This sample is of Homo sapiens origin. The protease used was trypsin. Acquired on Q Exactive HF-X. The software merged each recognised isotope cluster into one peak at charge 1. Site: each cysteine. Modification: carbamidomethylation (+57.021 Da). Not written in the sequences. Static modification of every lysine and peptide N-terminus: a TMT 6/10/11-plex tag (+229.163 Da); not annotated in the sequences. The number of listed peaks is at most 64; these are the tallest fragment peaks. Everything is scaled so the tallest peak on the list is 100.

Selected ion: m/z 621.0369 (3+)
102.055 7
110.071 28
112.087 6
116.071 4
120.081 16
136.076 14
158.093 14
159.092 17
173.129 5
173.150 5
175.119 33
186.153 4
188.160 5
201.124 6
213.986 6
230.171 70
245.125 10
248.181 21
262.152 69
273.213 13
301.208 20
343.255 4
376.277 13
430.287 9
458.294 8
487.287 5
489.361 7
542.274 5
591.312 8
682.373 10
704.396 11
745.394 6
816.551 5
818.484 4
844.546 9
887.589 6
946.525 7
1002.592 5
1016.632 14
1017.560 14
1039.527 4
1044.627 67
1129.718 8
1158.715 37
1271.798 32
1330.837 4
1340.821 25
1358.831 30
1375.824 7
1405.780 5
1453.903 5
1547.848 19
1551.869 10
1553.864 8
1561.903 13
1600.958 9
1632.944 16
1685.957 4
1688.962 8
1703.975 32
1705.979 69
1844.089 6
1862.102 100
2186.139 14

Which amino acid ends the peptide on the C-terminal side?
Arginine (R).

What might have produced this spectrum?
{"AWKAEILSLESR": "confident, 99%"}

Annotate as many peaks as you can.
230.171 → whole tag
262.152 → y2
1044.627 → b5
175.119 → y1
301.208 → b1
159.092 → immonium W
1017.560 → y9
1016.632 → a5
158.093 → y1-NH3
273.213 → a1
704.396 → y6
245.125 → y2-NH3
844.546 → b3
458.294 → b4++
591.312 → y5
102.055 → immonium E
946.525 → y8
112.087 → immonium R-NH3
487.287 → b2
816.551 → a3